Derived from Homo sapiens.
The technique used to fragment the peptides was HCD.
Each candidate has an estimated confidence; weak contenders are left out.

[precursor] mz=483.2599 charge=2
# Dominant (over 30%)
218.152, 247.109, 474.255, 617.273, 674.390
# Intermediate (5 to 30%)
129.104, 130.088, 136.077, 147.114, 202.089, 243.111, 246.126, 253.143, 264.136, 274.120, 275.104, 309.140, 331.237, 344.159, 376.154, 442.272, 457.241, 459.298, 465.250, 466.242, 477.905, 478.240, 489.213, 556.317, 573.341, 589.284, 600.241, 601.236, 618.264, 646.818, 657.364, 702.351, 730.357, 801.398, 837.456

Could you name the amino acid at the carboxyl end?
K = lysine.

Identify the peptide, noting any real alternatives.
QYTNQLAK (confident, 99%)

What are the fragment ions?
ion	m/z
y1-H2O+	129.10
y1-NH3+	130.09
immonium Y	136.08
y1+	147.11
y2+	218.15
NQ internal	243.11
a2+	264.14
b2-H2O+	274.12
b2-NH3+	275.10
y3+	331.24
TNQ internal	344.16
b3-NH3+	376.15
y4-NH3+	442.27
y4+	459.30
parent-H2O++	474.26
b4-H2O+	489.21
y5-NH3+	556.32
y5+	573.34
b5-H2O+	617.27
y6-NH3+	657.36
y6+	674.39
b6-H2O+	730.36
b7-H2O+	801.40
y7+	837.46

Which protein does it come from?
Syntaxin-7 (STX7, O15400), residues 57 to 64.

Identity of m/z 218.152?
You are looking at y2+ at m/z 218.152, which corresponds to the last 2 residues (AK), charge 1+.

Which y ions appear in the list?
y1, y2, y3, y4, y5, y6 and y7.